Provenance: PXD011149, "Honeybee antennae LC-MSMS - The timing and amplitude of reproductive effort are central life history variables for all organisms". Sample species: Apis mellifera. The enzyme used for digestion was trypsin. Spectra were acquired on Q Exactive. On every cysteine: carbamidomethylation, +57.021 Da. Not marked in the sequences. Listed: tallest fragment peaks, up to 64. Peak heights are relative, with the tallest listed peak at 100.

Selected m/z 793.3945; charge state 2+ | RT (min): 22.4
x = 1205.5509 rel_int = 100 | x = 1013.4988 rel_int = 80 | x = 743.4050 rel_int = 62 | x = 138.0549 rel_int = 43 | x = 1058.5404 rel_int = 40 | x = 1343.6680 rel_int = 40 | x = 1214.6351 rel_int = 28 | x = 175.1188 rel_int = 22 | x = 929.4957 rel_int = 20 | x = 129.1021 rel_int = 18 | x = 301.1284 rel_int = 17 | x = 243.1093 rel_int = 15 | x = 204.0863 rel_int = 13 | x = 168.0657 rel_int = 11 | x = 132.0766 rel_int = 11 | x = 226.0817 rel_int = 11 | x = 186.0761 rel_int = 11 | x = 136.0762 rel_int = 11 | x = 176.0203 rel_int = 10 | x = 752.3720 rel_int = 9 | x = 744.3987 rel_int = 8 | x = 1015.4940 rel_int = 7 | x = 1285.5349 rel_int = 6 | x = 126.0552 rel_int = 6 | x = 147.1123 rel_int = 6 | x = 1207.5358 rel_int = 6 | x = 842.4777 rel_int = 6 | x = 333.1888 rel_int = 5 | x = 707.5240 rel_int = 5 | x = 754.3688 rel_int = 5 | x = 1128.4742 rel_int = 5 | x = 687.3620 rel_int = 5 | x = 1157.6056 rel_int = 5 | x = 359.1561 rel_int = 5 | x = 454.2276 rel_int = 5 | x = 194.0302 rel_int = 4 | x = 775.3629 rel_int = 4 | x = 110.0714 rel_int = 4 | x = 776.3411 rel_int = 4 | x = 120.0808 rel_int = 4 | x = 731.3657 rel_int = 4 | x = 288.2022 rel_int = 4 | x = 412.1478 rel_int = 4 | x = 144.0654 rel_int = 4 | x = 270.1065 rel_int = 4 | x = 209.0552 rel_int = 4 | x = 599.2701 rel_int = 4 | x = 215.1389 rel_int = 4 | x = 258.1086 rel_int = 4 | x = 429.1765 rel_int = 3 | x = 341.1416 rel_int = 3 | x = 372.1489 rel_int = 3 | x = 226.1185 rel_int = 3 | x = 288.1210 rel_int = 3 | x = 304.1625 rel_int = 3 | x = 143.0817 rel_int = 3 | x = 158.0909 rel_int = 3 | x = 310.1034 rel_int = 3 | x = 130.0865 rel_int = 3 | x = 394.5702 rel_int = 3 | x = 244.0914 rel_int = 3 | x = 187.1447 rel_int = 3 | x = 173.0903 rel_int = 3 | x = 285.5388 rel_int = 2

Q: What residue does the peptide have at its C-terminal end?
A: It is arginine (R).

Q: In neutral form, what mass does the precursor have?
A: The calculation (m/z − 1.00728) × 2 returns 1584.774 Da.

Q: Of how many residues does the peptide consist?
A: It has 14 residues.

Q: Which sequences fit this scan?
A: NQEGVESVPLTQER [almost certain, 99%]

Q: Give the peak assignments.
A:
158.0909: y1-NH3+
175.1188: y1+
226.0817: b2-NH3+
243.1093: b2+
304.1625: y2+
359.1561: TQE internal
372.1489: b3+
412.1478: b4-NH3+
429.1765: b4+
743.4050: y6+
842.4777: y7+
929.4957: y8+
1058.5404: y9+
1157.6056: y10+
1214.6351: y11+
1343.6680: y12+

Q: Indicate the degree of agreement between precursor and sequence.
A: The error is +0.1 ppm, given a calculated m/z of 793.3945.

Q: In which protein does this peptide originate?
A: Proteasome subunit beta type-1 (411695, A0A7M7R821), residues 180 to 193.